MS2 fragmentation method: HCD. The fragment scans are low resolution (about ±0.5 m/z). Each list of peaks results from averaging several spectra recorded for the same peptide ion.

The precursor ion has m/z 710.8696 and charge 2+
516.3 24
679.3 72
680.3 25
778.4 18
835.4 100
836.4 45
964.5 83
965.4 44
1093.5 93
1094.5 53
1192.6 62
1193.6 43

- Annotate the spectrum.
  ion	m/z
y4+	516.3
y5+	679.3
y5+ M+1	680.3
y6+	778.4
y7+	835.4
y7+ M+1	836.4
y8+	964.5
y8+ M+1	965.4
y9+	1093.5
y9+ M+1	1094.5
y10+	1192.6
y10+ M+1	1193.6

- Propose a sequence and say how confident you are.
  EVVEEGVYVLER
Probability: 99%